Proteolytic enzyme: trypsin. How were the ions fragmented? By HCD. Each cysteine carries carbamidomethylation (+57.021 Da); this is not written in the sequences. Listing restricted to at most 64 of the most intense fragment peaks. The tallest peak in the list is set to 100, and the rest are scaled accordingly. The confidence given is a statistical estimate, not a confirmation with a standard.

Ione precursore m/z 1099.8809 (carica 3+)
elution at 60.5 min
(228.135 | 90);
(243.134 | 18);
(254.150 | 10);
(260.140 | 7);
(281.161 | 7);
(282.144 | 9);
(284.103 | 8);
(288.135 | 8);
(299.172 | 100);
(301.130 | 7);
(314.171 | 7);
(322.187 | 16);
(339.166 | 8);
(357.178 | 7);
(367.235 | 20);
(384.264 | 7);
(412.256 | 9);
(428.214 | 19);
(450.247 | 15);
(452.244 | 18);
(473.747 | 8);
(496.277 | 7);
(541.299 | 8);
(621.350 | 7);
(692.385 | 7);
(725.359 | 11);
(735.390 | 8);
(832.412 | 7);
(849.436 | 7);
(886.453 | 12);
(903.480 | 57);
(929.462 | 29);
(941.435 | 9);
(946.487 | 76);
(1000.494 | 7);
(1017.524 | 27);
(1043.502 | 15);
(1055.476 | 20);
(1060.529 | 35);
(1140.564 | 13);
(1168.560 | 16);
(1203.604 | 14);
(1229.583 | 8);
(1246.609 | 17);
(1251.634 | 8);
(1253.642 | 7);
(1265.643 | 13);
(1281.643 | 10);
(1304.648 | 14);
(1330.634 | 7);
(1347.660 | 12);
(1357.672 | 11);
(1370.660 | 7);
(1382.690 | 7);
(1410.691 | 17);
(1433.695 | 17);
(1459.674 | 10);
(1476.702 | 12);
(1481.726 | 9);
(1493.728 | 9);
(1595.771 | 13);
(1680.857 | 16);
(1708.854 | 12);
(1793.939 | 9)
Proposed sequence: LNALEPDNRIESEGGLIETWNPNNK[+43.0058]QFR (90%)
Formula: C142H221N43O48
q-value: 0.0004
Measured neutral mass: 3296.621 Da
Residues the ladder does not order: L1-N2, P6-E11, S12-E13, F27-R28
Peak assignments: 322.19: y2; 450.25: y3; 621.35: y4; 735.39: y5; 849.44: y6; 946.49: y7; 473.75: y7 2+; 1060.53: y8; 1246.61: y9; 1347.66: y10; 1476.70: y11; 1000.49: y25 3+; 228.14: b2; 299.17: b3; 412.26: b4; 541.30: b5; 1265.64: b11; 1481.73: b13; 1595.77: b15; 1708.85: b16; 832.41: y6-NH3; 929.46: y7-NH3; 1043.50: y8-NH3; 1229.58: y9-NH3; 1459.67: y11-NH3; 1370.66: y23-NH3 2+; 281.16: b3-H2O; 282.14: b3-NH3; 384.26: a4; 1680.86: a16; 243.13: internal-LE; 260.14: internal-TW-CO; 288.14: internal-TW; 301.13: internal-WN; 314.17: internal-ALE; 357.18: internal-EGGL; 428.21: internal-NALE; 725.36: internal-PDNRIE